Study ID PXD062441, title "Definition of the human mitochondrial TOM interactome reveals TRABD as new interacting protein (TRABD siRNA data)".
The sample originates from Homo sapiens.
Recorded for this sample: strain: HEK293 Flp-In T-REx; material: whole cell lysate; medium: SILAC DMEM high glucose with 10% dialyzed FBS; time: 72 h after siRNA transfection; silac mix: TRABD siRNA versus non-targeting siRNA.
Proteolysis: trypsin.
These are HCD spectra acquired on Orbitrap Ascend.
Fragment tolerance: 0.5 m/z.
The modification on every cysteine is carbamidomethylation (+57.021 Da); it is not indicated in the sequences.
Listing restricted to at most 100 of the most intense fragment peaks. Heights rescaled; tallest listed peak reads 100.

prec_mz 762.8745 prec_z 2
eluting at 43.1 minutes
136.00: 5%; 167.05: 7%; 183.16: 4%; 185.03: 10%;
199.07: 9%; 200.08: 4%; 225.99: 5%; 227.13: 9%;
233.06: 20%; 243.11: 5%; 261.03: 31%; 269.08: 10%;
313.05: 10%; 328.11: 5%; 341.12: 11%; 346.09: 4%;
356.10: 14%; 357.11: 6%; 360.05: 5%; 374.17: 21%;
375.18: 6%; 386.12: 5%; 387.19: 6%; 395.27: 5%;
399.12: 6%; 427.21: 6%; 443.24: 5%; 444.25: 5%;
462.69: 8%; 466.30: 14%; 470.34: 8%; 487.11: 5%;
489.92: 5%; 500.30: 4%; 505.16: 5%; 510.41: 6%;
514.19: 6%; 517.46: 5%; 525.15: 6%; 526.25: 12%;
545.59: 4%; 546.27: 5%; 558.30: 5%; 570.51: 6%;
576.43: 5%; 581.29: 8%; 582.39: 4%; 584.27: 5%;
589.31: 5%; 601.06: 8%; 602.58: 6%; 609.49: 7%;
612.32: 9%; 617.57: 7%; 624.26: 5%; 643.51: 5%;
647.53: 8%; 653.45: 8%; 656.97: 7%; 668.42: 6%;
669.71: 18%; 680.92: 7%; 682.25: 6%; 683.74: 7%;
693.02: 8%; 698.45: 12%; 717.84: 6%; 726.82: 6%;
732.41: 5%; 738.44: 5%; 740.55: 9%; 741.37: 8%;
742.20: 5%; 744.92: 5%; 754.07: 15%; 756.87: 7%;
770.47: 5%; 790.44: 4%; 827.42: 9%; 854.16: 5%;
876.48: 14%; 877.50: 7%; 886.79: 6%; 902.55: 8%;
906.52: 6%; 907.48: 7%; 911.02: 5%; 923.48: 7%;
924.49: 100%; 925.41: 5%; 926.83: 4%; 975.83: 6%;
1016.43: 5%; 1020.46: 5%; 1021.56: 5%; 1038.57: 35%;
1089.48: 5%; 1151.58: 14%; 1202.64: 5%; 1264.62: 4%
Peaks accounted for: 313.05 = y3 +SAK[+8.0142] | 427.21 = y4 +N | 526.25 = y5 +V | 924.49 = y9 | 462.69 = y9++ | 1038.57 = y10 +N | 1151.58 = y11 +L | 1264.62 = y12 +I | 261.03 = b2 +EM | 374.17 = b3 +I | 601.06 = b5 +LN | 906.52 = y9-H2O | 907.48 = y9-NH3 | 1020.46 = y10-H2O | 1021.56 = y10-NH3 | 243.11 = b2-H2O | 356.10 = b3-H2O | 584.27 = b5-NH3 | 233.06 = a2 | 698.45 = b6 or y7 | 827.42 = y8 or b7 | 754.07 = precursor-H2O++ | 375.18 = b3 iso1 | 925.41 = y9 iso1
Best candidate: EMILNPEGDVNSAK[+8.0142], probability 99%
Elemental formula: C57[13C]6H105N15[15N]2O24S | Theoretical neutral mass: 1523.7381 Da | Precursor error: -2.4 ppm | Intensity explained: 43% | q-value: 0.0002 | Species: Homo sapiens | Precursor neutral mass: 1523.734 Da | Residues the ladder does not order: E1-M2, P6-D9, S12-K14